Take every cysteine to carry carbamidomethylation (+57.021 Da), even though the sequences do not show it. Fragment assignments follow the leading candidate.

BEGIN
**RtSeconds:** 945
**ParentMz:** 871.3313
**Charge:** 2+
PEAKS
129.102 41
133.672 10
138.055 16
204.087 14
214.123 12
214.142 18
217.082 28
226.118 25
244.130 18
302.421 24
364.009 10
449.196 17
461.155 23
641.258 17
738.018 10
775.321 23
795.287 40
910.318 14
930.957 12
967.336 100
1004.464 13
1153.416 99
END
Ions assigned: 217.08: b2, 244.13: internal-DK, 449.20: y3, 461.16: b4, 641.26: y10++, 775.32: b6, 795.29: y6, 910.32: y7, 967.34: y8, 1153.42: y9
Leading candidate: TDEDKWGDACDNCR
Confidence in the match: 99%
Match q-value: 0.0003
From protein: Cartilage oligomeric matrix protein (COMP, P49747)
Species: Homo sapiens
Termini: one end was not made by the enzyme
Order not shown by the fragments: T1-D2, E3-D4, A9-D11, N12-R14

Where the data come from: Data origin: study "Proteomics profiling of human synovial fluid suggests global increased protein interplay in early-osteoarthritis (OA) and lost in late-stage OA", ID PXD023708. The sample was sourced from Homo sapiens. Experimental condition: material: synovial fluid; clinical group: knee osteoarthritis. Protease for the digest: trypsin. Setup: Q Exactive HF-X, HCD.